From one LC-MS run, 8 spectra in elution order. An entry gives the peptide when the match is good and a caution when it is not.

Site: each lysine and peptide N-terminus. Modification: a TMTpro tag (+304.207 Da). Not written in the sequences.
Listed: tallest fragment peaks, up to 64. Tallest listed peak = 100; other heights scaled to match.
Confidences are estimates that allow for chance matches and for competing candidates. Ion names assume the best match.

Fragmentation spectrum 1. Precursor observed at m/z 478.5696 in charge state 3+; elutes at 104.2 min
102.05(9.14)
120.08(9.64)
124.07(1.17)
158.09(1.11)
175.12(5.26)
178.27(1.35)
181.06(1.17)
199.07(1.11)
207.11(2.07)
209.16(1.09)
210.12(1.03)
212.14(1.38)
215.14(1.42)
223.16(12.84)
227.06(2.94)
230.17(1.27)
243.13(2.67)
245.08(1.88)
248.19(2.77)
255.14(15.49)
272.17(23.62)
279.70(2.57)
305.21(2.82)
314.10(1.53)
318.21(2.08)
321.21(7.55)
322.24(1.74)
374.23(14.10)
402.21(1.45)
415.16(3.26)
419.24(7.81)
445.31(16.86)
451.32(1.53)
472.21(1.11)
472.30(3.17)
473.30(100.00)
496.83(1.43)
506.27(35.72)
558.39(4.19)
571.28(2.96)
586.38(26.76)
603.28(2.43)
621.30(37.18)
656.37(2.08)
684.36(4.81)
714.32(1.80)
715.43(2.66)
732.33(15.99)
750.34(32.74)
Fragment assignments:
y(1) 175.12
y(2) 272.17
y(3) 419.24
y(3) 2+ 210.12
y(4) 506.27
y(5) 621.30
y(6) 750.34
b(1) 472.21
b(2) 571.28
b(3) 684.36
y(1)-NH3 158.09
y(2)-NH3 255.14
y(3)-NH3 402.21
y(5)-H2O 603.28
y(6)-H2O 732.33
b(2)-H3PO4 473.30
b(3)-H3PO4 586.38
b(4)-H3PO4 715.43
a(3) 656.37
internal LE-CO 215.14
internal ED-H2O 227.06
internal LE 243.13
internal ED 245.08
immonium E 102.05
immonium F 120.08
whole tag 305.21
Potential peptides:
- S(ph)VLEDSFPR (99%)
Mods: phosphorylation on S1; Theoretical neutral mass: 1432.6924 Da; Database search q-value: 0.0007

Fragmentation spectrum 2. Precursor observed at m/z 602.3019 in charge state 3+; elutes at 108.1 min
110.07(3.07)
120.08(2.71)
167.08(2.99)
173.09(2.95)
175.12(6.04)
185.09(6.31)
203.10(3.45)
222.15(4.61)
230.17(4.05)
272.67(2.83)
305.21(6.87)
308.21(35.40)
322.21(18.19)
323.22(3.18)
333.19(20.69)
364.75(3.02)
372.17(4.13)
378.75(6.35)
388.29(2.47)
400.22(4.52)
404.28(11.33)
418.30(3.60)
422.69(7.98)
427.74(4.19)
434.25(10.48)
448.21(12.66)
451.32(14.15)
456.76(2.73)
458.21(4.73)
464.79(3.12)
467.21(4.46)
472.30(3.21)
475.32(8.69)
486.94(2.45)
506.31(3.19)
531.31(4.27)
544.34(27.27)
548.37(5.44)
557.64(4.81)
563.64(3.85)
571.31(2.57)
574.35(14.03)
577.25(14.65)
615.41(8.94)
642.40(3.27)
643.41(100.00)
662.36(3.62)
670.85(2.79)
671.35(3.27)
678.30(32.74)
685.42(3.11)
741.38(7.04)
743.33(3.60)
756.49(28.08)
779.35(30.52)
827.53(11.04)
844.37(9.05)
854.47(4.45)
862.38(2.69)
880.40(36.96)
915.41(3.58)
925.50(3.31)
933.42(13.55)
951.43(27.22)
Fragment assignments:
y(1) 175.12
y(3) 333.19
y(4) 448.21
y(5) 577.25
y(6) 678.30
y(7) 779.35
y(8) 880.40
y(9) 951.43
b(1) 404.28
b(2) 475.32
b(4) 741.38
b(5) 854.47
b(6) 925.50
y(8)-H2O 862.38
y(9)-H2O 933.42
y(9)-H2O 2+ 467.21
b(3)-H3PO4 544.34
b(4)-H3PO4 643.41
b(5)-H3PO4 756.49
b(6)-H3PO4 827.53
internal AT 173.09
internal TT-H2O 185.09
internal TT 203.10
whole tag 305.21
Potential peptides:
- VAS(ph)VLATTTEDTGR (99%)
Mods: phosphorylation on S3; Theoretical neutral mass: 1803.8940 Da; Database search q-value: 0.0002

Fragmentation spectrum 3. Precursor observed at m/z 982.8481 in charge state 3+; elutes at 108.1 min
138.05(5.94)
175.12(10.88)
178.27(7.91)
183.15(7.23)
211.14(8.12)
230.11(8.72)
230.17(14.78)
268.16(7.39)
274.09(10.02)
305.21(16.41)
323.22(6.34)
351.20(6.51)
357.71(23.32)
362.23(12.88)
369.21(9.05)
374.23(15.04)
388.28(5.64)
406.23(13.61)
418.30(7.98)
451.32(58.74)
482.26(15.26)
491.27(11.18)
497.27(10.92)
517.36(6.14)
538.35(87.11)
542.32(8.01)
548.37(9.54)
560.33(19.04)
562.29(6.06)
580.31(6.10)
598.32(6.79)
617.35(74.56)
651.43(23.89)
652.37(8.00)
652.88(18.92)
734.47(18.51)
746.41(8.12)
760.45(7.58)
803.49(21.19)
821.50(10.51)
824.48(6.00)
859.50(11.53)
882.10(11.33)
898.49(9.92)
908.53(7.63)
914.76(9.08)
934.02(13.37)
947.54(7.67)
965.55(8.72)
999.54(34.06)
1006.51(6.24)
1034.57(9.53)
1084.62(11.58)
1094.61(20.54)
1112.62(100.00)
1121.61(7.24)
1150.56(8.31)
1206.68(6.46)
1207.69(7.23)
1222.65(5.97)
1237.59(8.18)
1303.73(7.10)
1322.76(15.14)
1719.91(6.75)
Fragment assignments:
y(1) 451.32
y(2) 538.35
y(3) 651.43
y(6) 1006.51
y(8) 1150.56
y(9) 1237.59
b(1) 362.23
b(3) 560.33
b(4) 617.35
b(7) 898.49
b(8) 999.54
b(9) 1112.62
b(11) 1322.76
y(4)-H3PO4 734.47
y(5)-H3PO4 821.50
y(6)-H3PO4 908.53
y(7)-H3PO4 965.55
b(3)-H2O 542.32
b(9)-H2O 1094.61
a(9) 1084.62
internal LP-CO 183.15
internal LP 211.14
internal TQ 230.11
internal PLG 268.16
internal PLGT 369.21
internal PLGTQ 497.27
internal PLGTQT 598.32
whole tag 305.21
Potential peptides:
- GPTGPPSTLPLGTQTSSGSST(ph)LSK (90%)
- GPTGPPSTLPLGTQTSSGSS(ph)TLSK (10%)
Mods: phosphorylation on T21; Theoretical neutral mass: 2945.5244 Da

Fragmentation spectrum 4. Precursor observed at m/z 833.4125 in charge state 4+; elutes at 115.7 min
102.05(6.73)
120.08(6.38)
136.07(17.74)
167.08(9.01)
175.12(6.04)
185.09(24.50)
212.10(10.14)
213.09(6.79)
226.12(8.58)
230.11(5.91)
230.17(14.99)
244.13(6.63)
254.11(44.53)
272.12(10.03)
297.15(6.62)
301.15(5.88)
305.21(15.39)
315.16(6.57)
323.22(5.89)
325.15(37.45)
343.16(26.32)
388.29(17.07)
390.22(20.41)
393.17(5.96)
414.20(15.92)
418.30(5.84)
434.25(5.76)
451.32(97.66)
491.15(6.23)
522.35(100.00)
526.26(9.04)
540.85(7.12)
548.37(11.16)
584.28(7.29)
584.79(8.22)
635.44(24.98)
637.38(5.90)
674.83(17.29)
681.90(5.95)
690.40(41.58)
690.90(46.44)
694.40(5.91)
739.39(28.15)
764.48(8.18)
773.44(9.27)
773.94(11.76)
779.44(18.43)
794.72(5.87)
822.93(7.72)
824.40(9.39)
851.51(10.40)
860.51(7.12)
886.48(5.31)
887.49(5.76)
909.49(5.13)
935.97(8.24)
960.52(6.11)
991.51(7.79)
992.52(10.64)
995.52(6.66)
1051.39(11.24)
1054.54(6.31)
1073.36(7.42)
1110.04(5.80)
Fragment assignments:
y(1) 451.32
y(2) 522.35
y(3) 635.44
y(4) 764.48
y(5) 851.51
b(1) 434.25
b(4) 2+ 540.85
b(7) 2+ 739.39
b(7)-H3PO4 2+ 690.40
internal EPS(ph)P 491.15
immonium E 102.05
immonium F 120.08
immonium Y 136.07
whole tag 305.21
b(7)-H3PO4 2+ M+1 690.90
Potential peptides:
- ETKLS(ph)TEPS(ph)PEFSNYSEIAK at M+1 (35%)
- ETKLST(ph)EPS(ph)PEFSNYSEIAK at M+1 (20%)
- ETKLS(ph)TEPSPEFS(ph)NYSEIAK at M+1 (10%)
- ETKLST(ph)EPSPEFS(ph)NYSEIAK at M+1 (5%)

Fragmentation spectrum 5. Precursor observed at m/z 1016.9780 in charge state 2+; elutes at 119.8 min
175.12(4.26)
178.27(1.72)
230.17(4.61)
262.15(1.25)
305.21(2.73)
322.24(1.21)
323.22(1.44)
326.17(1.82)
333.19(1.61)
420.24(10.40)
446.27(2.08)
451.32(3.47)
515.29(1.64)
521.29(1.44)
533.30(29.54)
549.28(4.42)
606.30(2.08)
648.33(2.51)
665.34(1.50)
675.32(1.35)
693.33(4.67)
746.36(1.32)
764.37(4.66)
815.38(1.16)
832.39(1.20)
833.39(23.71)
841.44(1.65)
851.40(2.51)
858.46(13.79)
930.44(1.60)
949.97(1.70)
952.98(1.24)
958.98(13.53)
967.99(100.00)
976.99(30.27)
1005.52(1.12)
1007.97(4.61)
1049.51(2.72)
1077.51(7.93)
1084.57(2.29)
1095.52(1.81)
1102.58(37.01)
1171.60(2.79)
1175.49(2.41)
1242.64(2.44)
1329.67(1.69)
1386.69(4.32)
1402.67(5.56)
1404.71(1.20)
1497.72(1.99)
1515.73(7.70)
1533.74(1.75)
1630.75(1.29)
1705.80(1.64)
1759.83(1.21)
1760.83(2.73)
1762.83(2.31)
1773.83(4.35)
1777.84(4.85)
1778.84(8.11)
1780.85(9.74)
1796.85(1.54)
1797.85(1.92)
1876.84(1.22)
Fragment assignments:
y(1) 175.12
y(2) 262.15
y(3) 333.19
y(4) 446.27
y(5) 533.30
y(6) 648.33
y(8) 858.46
y(9) 1005.52
y(10) 1102.58
b(1) 420.24
b(2) 549.28
b(3) 606.30
b(4) 693.33
b(5) 764.37
b(8) 1175.49
y(5)-H2O 515.29
y(8)-NH3 841.44
y(10)-H2O 1084.57
y(11)-H3PO4 1171.60
y(12)-H3PO4 1242.64
y(13)-H3PO4 1329.67
y(13)-H3PO4 2+ 665.34
y(14)-H3PO4 1386.69
y(15)-H3PO4 1515.73
b(4)-H2O 675.32
b(5)-H2O 746.36
b(6)-H3PO4 833.39
b(7)-H3PO4 930.44
b(8)-H3PO4 1077.51
b(11)-H3PO4 1402.67
a(2) 521.29
precursor-H3PO4 2+ 967.99
precursor-H2O 2+ 1007.97
internal PLD 326.17
whole tag 305.21
Potential peptides:
- DEGSAS(ph)PFPLDSLASR (98%)
Mods: phosphorylation on S6; Theoretical neutral mass: 2031.9475 Da; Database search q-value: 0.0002

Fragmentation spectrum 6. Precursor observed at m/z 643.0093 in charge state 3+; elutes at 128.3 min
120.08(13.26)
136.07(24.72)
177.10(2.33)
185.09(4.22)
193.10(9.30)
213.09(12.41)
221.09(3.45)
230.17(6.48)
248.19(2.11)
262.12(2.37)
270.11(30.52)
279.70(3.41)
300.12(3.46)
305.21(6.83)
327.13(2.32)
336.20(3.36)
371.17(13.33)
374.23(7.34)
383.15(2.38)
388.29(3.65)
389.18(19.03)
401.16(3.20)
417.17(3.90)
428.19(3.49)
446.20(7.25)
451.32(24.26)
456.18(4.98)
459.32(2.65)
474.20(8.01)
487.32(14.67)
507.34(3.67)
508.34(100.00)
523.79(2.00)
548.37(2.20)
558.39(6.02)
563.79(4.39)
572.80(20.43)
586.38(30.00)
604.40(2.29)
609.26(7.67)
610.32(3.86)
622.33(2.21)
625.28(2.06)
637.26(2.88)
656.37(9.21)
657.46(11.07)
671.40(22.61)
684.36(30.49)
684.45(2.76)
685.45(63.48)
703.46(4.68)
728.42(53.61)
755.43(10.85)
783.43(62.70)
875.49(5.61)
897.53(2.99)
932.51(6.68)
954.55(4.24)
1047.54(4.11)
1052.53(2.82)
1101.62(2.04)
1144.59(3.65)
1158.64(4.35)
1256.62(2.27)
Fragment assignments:
y(1) 451.32
y(2) 508.34
y(3) 671.40
y(3) 2+ 336.20
y(4) 728.42
y(5) 875.49
y(6) 932.51
y(7) 1047.54
y(8) 1144.59
y(8) 2+ 572.80
y(9) 2+ 622.33
b(3) 684.36
b(4) 783.43
b(7) 1052.53
b(9) 1256.62
y(8)-H2O 2+ 563.79
b(2)-H3PO4 487.32
b(3)-H3PO4 586.38
b(4)-H3PO4 685.45
b(6)-H3PO4 897.53
b(7)-H3PO4 954.55
b(8)-H3PO4 1101.62
b(9)-H3PO4 1158.64
a(3) 656.37
a(4) 755.43
internal PD-CO 185.09
internal GY-CO 193.10
internal PD 213.09
internal GY 221.09
internal GFG 262.12
internal PDG 270.11
internal PDGF 417.17
internal PDGFG 474.20
internal PDGFGY 637.26
immonium F 120.08
immonium Y 136.07
whole tag 305.21
Potential peptides:
- S(ph)LVVPDGFGYGK (98%)
Mods: phosphorylation on S1; Theoretical neutral mass: 1926.0149 Da; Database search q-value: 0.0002

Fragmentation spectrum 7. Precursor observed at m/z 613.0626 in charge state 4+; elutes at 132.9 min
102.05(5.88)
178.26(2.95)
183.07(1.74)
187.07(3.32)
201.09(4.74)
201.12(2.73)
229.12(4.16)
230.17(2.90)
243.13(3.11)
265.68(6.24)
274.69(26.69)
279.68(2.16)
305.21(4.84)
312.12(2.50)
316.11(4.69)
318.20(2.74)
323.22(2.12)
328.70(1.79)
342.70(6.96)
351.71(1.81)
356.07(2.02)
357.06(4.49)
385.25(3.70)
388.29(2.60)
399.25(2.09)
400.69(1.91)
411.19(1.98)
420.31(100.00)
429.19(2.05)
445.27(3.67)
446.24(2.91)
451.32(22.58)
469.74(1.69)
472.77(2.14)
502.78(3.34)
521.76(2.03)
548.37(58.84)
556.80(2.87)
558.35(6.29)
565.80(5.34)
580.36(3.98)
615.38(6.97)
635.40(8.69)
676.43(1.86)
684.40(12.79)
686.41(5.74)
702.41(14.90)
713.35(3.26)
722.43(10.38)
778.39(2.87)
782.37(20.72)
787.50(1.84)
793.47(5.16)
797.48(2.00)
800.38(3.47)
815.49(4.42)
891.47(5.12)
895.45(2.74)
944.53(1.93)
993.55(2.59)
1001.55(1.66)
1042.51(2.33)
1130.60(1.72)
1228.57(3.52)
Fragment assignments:
y(1) 451.32
y(2) 548.37
y(2) 2+ 274.69
y(3) 635.40
y(3) 2+ 318.20
y(4) 722.43
y(5) 793.47
y(7) 993.55
b(4) 713.35
b(5) 800.38
b(7) 1042.51
b(9) 1228.57
b(2)-H3PO4 445.27
b(3)-H3PO4 558.35
b(4)-H3PO4 615.38
b(5)-H3PO4 702.41
b(5)-H2O 782.37
b(6)-H3PO4 815.49
b(6)-H2O 895.45
b(7)-H3PO4 944.53
b(8)-H3PO4 1001.55
b(9)-H3PO4 1130.60
internal EA-H2O 183.07
internal EG 187.07
internal EA 201.09
internal SL 201.12
internal EV 229.12
internal LE 243.13
internal EGE 316.11
internal LEGE 429.19
immonium E 102.05
whole tag 305.21
Potential peptides:
- AS(ph)LGSLEGEVEAEASSPK (95%)
Mods: phosphorylation on S2; Theoretical neutral mass: 2448.2282 Da; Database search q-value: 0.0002

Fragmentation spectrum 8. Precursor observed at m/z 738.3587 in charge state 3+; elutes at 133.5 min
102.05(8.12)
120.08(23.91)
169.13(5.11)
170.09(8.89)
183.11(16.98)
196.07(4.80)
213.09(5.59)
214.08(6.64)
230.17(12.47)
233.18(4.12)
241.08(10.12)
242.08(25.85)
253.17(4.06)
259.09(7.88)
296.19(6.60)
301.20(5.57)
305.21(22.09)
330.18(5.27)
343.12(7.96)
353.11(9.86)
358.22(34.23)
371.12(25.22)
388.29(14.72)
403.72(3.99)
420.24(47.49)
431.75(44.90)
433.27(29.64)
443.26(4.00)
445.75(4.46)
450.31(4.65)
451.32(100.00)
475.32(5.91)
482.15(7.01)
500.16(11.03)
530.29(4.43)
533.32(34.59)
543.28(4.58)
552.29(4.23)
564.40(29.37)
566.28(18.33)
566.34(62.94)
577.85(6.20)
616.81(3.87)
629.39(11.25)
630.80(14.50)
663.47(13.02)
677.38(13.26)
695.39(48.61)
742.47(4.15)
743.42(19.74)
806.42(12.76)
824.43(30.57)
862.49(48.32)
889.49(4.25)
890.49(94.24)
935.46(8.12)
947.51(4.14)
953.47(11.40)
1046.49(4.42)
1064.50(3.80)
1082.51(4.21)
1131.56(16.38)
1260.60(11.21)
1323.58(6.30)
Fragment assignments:
y(1) 451.32
y(2) 566.34
y(3) 695.39
y(4) 824.43
y(5) 953.47
y(6) 1082.51
y(3)-H2O 677.38
y(4)-H2O 806.42
y(5)-H2O 935.46
y(6)-H2O 1064.50
immonium E 102.05
whole tag 305.21
Potential peptides:
- LLS(ph)QGM(ox)TEEEEDK (70%)
- LLSQGM(ox)T(ph)EEEEDK (10%)

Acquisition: The sample: fraction: 5. Digestion was done with trypsin. MS2 fragmentation method: HCD.